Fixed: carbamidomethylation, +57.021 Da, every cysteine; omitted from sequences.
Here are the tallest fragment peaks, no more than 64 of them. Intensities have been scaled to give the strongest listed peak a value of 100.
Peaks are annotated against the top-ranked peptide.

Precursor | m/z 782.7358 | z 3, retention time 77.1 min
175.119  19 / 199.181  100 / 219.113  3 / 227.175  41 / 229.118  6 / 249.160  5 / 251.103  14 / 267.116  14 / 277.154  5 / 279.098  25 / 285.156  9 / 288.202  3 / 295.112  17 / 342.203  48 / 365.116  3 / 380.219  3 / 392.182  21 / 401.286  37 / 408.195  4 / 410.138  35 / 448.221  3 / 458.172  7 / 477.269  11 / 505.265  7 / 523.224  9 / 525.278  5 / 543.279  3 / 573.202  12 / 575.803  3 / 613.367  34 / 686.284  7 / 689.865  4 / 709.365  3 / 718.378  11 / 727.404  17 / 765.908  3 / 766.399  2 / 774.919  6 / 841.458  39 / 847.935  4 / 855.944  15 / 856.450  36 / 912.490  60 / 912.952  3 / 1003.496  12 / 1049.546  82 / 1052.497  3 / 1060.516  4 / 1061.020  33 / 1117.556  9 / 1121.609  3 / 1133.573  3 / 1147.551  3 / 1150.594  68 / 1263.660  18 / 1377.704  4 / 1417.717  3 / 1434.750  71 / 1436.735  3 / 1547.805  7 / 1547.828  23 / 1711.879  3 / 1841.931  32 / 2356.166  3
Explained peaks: 175.119 y1, 288.202 y2, 401.286 y3, 613.367 y5, 727.404 y6, 841.458 y7, 912.490 y8, 1049.546 y9, 525.278 y9^2+, 1150.594 y10, 575.803 y10^2+, 1434.750 y13, 1547.828 y14, 855.944 y15^2+, 1841.931 y16, 1060.516 y18^2+, 227.175 b2, 342.203 b3, 505.265 b4, 1133.573 y10-17, 1417.717 y13-17, 709.365 y13-17^2+, 765.908 y14-17^2+, 912.952 y16-17^2+, 199.181 a2, 477.269 a4, 229.118 int LD, 249.160 int YL-28, 251.103 int DY-28, 267.116 int YM-28, 277.154 int YL, 279.098 int DY, 285.156 int LGN, 295.112 int YM, 392.182 int LDY, 408.195 int MYL, 410.138 int DYM, 448.221 int YLGN, 458.172 int YMY, 523.224 int LDYM, 573.202 int DYMY
Shortlist:
* ILDYMYLGNLTHANNPDLLR 0.99
PTMs: none
Formula: C105H164N28O31S
Explained intensity: 83%
Bond coverage: 15 of 19
Measured neutral mass: 2345.186 Da
Order not fixed by the main ion series: G8-L10, P16-D17

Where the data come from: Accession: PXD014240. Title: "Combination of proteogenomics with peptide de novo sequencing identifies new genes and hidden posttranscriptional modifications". The sample material stems from Sordaria macrospora. The sample: strain: R19027 (wild type); genotype: wild type; genome: PRJNA391581; material: mycelium; time: 7 days; medium: BMM liquid medium; method: trypsin digestion, pH 8. The protease used was trypsin.